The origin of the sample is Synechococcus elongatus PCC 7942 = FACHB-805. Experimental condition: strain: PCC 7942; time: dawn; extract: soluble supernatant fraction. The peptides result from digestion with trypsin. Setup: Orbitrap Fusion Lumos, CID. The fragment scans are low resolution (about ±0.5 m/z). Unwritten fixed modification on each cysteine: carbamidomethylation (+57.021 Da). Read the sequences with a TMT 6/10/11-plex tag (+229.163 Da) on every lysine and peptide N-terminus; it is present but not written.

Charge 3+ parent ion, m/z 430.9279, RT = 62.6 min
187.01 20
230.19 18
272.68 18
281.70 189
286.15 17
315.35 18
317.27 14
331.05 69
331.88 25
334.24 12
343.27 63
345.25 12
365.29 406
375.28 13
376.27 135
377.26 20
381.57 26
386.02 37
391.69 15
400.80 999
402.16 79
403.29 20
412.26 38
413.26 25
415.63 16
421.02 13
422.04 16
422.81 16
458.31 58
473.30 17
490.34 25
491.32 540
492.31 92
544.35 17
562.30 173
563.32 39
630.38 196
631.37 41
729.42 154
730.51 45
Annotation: 376.27 = y1, 491.32 = y2, 562.30 = y3, 281.70 = y3 2+, 343.27 = b1, 630.38 = b4, 729.42 = b5, 365.29 = b5 2+, 400.80 = b6 2+, 458.31 = b7 2+, 412.26 = b2-H2O, 377.26 = y1 isotope, 492.31 = y2 isotope, 563.32 = y3 isotope, 631.37 = b4 isotope, 730.51 = b5 isotope
Potential peptides:
- ISAEVADK (almost certain, 99%)
Mods: only the fixed ones
Molecular formula: C51[13C]8H101N11[15N]2O18
Intensity explained: 85%
Bonds covered: 5 of 7
Observed mass: 1289.762 Da